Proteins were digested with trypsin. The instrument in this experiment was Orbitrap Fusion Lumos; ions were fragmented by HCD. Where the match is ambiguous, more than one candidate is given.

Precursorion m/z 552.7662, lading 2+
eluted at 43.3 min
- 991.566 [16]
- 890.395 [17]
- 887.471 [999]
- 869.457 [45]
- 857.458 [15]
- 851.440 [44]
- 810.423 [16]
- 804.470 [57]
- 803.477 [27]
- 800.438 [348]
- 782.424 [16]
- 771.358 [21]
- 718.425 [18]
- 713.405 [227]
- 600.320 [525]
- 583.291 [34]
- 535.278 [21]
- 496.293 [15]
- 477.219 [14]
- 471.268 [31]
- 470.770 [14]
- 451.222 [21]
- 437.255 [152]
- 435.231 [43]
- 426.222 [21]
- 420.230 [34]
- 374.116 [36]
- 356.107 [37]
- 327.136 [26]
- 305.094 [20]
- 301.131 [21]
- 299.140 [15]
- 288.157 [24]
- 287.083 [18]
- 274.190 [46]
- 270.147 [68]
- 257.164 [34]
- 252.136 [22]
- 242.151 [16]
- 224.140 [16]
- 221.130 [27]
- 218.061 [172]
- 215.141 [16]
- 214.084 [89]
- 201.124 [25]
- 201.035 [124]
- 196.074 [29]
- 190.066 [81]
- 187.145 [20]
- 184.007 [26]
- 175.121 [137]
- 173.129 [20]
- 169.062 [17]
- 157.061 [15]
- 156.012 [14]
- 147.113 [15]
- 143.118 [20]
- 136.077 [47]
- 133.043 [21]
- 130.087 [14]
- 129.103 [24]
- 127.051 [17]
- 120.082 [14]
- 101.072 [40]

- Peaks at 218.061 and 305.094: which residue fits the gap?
  The distance between the peaks is 87.033, which fits the residue mass of serine (S), 87.032.

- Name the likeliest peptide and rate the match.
  - GC[+57.0215]SSIYYVR (99%)

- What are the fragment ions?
  887.47,y7
600.32,y4
800.44,y6
713.41,y5
218.06,b2
437.26,y3
175.12,y1
190.07,a2
270.15,internal SSI-H2O
136.08,immonium Y
274.19,y2
869.46,y7-H2O
435.23,y7-H2O++
374.12,b4-H2O
257.16,y2-NH3
583.29,y4-NH3
420.23,y3-NH3
327.14,internal YY
201.12,internal SI
288.16,internal SSI
451.22,internal SSIY
133.04,immonium C(cam)
173.13,internal SI-CO
305.09,b3
287.08,b3-H2O
782.42,y6-H2O
299.14,internal YY-CO

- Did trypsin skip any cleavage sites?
  Count: 0.

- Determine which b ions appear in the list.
  b2 and b3.

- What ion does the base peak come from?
  m/z 887.471 is y7: the last 7 residues (SSIYYVR), charge 1+.

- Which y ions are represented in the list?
  y1, y2, y3, y4, y5, y6 and y7.